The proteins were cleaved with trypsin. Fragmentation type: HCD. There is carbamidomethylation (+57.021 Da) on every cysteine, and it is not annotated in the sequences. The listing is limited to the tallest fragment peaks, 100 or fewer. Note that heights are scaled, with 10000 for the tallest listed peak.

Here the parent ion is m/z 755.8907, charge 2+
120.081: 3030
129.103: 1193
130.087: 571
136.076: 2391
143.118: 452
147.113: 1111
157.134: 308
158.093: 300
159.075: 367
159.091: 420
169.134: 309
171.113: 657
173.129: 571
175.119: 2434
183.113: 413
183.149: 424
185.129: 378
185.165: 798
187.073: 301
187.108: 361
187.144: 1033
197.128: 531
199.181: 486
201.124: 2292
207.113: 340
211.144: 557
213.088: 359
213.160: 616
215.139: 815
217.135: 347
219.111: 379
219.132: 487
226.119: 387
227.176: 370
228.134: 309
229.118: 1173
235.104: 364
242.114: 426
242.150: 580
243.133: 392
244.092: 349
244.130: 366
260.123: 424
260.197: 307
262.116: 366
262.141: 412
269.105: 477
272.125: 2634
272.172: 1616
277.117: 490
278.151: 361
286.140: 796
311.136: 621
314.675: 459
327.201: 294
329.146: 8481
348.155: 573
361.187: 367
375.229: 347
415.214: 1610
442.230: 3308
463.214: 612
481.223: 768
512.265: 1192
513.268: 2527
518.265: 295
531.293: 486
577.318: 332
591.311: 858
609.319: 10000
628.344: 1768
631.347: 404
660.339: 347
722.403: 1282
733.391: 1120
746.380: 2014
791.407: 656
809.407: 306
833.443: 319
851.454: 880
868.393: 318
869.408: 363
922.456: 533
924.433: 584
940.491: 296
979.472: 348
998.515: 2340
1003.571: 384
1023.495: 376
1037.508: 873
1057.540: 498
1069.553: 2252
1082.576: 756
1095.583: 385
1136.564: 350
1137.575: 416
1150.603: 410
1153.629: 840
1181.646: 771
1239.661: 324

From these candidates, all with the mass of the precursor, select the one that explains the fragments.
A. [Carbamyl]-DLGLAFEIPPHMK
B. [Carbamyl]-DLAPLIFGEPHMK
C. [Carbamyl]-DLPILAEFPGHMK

It's A: [Carbamyl]-DLGLAFEIPPHMK.

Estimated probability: 0.99
Marked peaks: 120.081 is immonium F, 129.103 is y1-H2O, 130.087 is y1-NH3, 143.118 is int LG-CO, 147.113 is y1, 157.134 is int LA-CO, 171.113 is int LG, 183.149 is int IP-CO, 185.129 is int LA, 211.144 is int IP, 215.139 is int EI-CO, 219.111 is int AF, 242.150 is int GLA, 243.133 is int EI, 244.130 is a2, 269.105 is int HM, 272.125 is b2, 277.117 is int FE, 278.151 is y2, 311.136 is b3-H2O, 329.146 is b3, 348.155 is int AFE, 415.214 is y3, 442.230 is b4, 463.214 is int PPHM, 512.265 is y4, 513.268 is b5, 609.319 is y5, 660.339 is b6, 722.403 is y6, 833.443 is y7-H2O, 851.454 is y7, 998.515 is y8, 1069.553 is y9, 1239.661 is y11